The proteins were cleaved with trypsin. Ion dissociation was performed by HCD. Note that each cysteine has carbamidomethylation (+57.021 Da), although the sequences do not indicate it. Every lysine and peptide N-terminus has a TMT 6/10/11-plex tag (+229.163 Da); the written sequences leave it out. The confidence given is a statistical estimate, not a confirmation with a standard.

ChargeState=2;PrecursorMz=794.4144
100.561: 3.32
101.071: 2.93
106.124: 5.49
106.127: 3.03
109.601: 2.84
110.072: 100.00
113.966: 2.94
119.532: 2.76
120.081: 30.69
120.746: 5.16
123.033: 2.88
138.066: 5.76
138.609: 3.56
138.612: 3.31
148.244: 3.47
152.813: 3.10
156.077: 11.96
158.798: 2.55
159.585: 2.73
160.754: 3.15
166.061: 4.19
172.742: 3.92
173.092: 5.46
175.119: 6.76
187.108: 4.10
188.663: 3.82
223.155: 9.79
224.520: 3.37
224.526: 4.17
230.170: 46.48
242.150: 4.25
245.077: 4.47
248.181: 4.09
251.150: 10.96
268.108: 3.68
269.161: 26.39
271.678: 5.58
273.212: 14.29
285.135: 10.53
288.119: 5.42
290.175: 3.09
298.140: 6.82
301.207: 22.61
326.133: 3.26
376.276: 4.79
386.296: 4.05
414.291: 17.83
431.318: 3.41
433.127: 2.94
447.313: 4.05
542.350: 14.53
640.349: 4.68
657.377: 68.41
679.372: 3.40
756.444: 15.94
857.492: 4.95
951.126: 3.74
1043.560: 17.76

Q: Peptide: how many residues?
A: Peptide length = 12 residues.

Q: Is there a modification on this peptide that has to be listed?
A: The answer is no.

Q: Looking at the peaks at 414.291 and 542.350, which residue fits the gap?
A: A gap of 128.059 fits glutamine (Q), residue mass 128.059.

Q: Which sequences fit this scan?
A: ALQDVTADEFHL [confident, 99%]

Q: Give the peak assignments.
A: immonium Q (101.07), immonium H (110.07), immonium F (120.08), int. TA (173.09), intact tag (230.17), int. LQ (242.15), int. DE (245.08), y2-H2O (251.15), y2 (269.16), a1 (273.21), int. FH (285.14), int. TAD (288.12), b1 (301.21), a2 (386.30), b2 (414.29), b3 (542.35), b4-NH3 (640.35), b4 (657.38), b5 (756.44), b6 (857.49), b8 (1043.56)